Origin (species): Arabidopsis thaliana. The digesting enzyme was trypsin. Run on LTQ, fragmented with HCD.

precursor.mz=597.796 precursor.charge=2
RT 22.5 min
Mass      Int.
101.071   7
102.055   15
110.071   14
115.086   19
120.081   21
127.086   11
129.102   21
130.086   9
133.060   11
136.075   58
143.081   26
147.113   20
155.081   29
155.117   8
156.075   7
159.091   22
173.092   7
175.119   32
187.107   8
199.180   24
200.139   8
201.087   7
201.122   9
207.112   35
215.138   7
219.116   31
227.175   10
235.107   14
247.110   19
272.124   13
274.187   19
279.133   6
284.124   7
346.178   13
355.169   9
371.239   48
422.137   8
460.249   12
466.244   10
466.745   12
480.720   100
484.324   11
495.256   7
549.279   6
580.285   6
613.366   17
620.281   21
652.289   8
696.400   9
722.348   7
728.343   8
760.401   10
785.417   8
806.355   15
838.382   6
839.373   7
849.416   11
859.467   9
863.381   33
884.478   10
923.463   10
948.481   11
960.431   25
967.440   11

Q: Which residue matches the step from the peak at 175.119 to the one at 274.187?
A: Gap: 99.068 | Match: valine (V) | Residue mass: 99.068

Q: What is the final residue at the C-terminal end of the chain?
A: It is arginine (R).

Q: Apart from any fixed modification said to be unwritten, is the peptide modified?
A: Yes, as follows: oxidation on M5.

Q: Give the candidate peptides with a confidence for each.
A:
#1 AAEYM(+15.99)EIPVR - 99%

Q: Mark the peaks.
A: 102.055 (imm(E)), 115.086 (a2), 136.075 (imm(Y)), 143.081 (b2), 175.119 (y1), 272.124 (b3), 274.187 (y2), 371.239 (y3), 484.324 (y4), 613.366 (y5), 696.400 (y6-64), 760.401 (y6), 859.467 (y7-64), 923.463 (y7)

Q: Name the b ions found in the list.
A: b2 and b3.

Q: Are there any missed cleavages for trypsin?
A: It has none.

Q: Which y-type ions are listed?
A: y1, y2, y3, y4, y5, y6 and y7.

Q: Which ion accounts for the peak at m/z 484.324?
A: m/z 484.324 = y4; the last 4 residues (IPVR), charge 1+.